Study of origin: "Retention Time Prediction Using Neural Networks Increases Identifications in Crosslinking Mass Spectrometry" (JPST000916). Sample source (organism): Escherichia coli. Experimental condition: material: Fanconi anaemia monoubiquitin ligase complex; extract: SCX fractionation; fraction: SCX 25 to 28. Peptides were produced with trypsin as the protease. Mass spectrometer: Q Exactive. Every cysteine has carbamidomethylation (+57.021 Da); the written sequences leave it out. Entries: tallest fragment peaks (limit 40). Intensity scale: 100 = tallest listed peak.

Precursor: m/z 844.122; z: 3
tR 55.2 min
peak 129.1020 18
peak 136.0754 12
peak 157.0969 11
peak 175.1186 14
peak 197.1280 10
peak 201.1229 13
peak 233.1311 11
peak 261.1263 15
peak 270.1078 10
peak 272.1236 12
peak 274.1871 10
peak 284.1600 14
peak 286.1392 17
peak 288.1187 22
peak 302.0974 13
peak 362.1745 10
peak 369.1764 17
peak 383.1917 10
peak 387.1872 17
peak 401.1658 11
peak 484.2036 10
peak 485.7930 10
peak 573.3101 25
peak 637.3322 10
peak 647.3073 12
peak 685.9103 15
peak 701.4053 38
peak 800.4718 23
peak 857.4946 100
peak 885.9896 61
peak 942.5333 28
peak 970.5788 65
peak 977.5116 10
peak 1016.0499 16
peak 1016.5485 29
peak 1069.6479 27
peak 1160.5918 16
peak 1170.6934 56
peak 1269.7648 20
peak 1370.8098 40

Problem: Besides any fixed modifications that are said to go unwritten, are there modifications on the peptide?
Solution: Yes, the following: oxidation on M6.

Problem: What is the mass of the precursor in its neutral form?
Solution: 2529.344 Da, where the mass equals 3 times (m/z − 1.00728).

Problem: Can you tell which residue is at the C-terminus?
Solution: R = arginine.

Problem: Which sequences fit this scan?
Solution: VGETLM(ox)IGDEVTVTVLGVKGNQVR
Estimated probability: 99%

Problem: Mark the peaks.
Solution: 129.1020 -> a2 | 157.0969 -> b2 | 175.1186 -> y1 | 201.1229 -> int VT | 233.1311 -> int LM(ox)-CO | 261.1263 -> int LM(ox) | 270.1078 -> int GET-H2O | 274.1871 -> y2 | 286.1392 -> b3 | 288.1187 -> int GET | 302.0974 -> int GDE | 362.1745 -> int TLM(ox) | 369.1764 -> b4-H2O | 387.1872 -> b4 | 401.1658 -> int GDEV | 485.7930 -> y9^2 | 573.3101 -> y5 | 647.3073 -> b6 | 685.9103 -> y13^2 | 701.4053 -> y6 | 800.4718 -> y7 | 857.4946 -> y8 | 885.9896 -> y17^2 | 942.5333 -> y18^2 | 970.5788 -> y9 | 1016.0499 -> y19^2 | 1016.5485 -> y19^2 iso1 | 1069.6479 -> y10 | 1170.6934 -> y11 | 1269.7648 -> y12 | 1370.8098 -> y13

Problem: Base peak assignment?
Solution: mz=857.4946; ion=y8; description=the last 8 residues (GVKGNQVR), charge 1+

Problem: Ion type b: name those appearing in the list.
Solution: b2, b3, b4 and b6.

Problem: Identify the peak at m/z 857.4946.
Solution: The ion observed at m/z 857.4946 is y8. It represents the last 8 residues (GVKGNQVR), charge 1+.

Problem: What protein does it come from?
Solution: Translational regulator CsrA (csrA, P69915), residues 8 to 31.